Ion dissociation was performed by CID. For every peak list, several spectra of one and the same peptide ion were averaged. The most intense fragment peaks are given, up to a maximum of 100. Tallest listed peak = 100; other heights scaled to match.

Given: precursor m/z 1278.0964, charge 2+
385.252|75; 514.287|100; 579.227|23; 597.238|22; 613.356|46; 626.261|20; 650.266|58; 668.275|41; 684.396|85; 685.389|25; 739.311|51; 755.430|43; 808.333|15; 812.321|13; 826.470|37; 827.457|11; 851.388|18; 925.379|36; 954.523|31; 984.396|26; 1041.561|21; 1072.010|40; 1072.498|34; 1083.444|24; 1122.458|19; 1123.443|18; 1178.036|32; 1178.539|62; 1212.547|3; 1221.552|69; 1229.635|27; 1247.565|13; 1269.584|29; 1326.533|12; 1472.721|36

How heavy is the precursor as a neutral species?
By the relation M = (m/z − 1.00728) × 2, M is 2554.178 Da.

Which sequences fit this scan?
[Acetyl]-ASPDPSAADAGTGGESTSQAAAVEPIR
Confidence: firm, 99%
Could also be: none

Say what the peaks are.
514.29 → y4
684.40 → y6
385.25 → y3
1221.55 → y26^2
1178.54 → y25^2 M+1
650.27 → b7-H2O
739.31 → b8
613.36 → y5
755.43 → y7
668.28 → b7
1072.01 → y23^2
826.47 → y8
1472.72 → y15
925.38 → b10
1072.50 → y23^2 M+1
1178.04 → y25^2
954.52 → y9
1269.58 → prec-NH3^2
1229.64 → y12
685.39 → y6 M+1
1083.44 → b12
579.23 → b6-H2O
597.24 → b6
1041.56 → y10
1122.46 → b13-H2O
1123.44 → b13-H2O M+1
1326.53 → b15
1212.55 → y26-H2O^2

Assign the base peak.
m/z 514.287 is identified as y4, representing the last 4 residues (EPIR), charge 1+.

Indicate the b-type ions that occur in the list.
b6, b7, b8, b10, b12 and b15.

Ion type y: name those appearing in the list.
y3, y4, y5, y6, y7, y8, y9, y10, y12, y15, y23, y25 and y26.